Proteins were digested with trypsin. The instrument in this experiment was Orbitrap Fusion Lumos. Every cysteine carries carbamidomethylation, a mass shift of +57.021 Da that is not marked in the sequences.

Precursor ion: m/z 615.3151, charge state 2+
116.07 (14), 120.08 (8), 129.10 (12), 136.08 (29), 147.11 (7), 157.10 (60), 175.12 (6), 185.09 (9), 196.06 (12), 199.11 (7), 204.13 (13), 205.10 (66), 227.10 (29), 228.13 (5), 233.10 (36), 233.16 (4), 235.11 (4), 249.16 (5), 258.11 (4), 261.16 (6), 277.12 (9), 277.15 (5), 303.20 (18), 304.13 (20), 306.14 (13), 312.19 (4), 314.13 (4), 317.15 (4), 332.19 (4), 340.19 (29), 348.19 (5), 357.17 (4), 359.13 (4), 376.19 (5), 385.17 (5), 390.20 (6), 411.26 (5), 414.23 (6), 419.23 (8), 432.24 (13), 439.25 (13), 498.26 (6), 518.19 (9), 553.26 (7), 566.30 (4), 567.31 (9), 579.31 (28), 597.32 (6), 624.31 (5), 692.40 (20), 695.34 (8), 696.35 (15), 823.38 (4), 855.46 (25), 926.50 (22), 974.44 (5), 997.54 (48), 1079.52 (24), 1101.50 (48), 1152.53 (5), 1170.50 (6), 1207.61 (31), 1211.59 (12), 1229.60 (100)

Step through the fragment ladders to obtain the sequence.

The uncharged mass of the precursor at m/z 615.3151 (2+) is 1228.616 Da.

For the y series, read from the C-terminus and start from water plus a proton (19.018):
y1 147.11: +128.09 = K
y2 204.13: +57.02 = G
y3 303.20: +99.07 = V
y4 432.24: +129.04 = E
y5 579.31: +147.07 = F
y6 692.40: +113.09 = L/I
y7 855.46: +163.06 = Y
y8 926.50: +71.04 = A
y9 997.54: +71.04 = A
Last y ion to MH+: 232.08 = a gap, perhaps M + T

The b ions, taken from the N-terminus, build up from a proton (1.007):
b2 233.10: +232.09 = a gap, perhaps M + T
b3 304.13: +71.03 = A

From these steps alone: {232.09}AAYLFEVGK. I and L are not distinguished.

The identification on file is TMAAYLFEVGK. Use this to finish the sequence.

232.09: TM, 232.088 by calculation
Whole peptide: calculated 1228.616 Da, measured 1228.616.

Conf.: 99%
Fragment annotation: 147.11 y1, 204.13 y2, 303.20 y3, 432.24 y4, 579.31 y5, 692.40 y6, 855.46 y7, 926.50 y8, 997.54 y9, 233.10 b2, 304.13 b3, 129.10 y1-H2O, 414.23 y4-H2O, 419.23 y7-H2O^2, 205.10 a2, 306.14 internal AAY, 348.19 internal AYL, 376.19 internal FEV, 390.20 internal LFE, 553.26 internal YLFE, 120.08 imm F, 136.08 imm Y